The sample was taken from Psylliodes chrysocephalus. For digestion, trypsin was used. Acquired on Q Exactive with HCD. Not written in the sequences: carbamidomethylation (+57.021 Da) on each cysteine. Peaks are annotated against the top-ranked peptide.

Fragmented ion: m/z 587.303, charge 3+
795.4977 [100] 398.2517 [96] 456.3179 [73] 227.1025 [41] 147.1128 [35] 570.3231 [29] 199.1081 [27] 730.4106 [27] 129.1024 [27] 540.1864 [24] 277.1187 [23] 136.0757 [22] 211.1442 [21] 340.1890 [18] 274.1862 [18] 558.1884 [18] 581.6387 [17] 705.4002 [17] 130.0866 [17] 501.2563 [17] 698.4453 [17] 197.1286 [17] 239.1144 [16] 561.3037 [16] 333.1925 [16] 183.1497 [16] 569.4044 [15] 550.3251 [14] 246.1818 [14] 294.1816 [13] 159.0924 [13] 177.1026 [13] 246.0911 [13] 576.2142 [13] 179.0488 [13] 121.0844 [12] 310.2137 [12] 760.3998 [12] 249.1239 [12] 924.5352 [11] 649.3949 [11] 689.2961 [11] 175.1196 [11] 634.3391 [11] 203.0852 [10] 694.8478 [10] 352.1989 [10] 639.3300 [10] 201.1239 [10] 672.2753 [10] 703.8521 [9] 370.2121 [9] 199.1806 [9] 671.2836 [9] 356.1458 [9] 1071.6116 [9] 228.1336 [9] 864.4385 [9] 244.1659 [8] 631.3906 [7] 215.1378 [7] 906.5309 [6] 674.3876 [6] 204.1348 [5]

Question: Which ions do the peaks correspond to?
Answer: 147.1128 y1 +K | 246.1818 y2 +V | 456.3179 y4 +PL | 569.4044 y5 +L | 698.4453 y6 +E | 795.4977 y7 +P | 398.2517 y7^2 | 924.5352 y8 +E | 1071.6116 y9 +F | 576.2142 b5 | 689.2961 b6 +L | 129.1024 y1-18 | 130.0866 y1-17 | 906.5309 y8-18 | 671.2836 b6-18 | 672.2753 b6-17 | 183.1497 int LP-28 | 199.1081 int EP-28 | 201.1239 int SL | 211.1442 int LP | 227.1025 int EP | 246.0911 int NM | 249.1239 int FE-28 | 277.1187 int FE | 310.2137 int PLV | 340.1890 int PEL | 356.1458 int EPE | 550.3251 int PELPL | 649.3949 int PELPLV

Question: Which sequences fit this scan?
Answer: ENMNSLFEPELPLVK
Assignment confidence: firm

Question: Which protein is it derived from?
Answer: Amine oxidase (PSYICH_LOCUS12640, A0A9P0GFJ3), residues 276 to 290.

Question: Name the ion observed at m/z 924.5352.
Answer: The peak at m/z 924.5352 is assigned to y8, which represents the last 8 residues (EPELPLVK), charge 1+.

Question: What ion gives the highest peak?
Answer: m/z: 795.4977 | Ion: y7 | Description: the last 7 residues (PELPLVK), charge 1+

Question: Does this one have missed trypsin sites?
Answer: None were missed.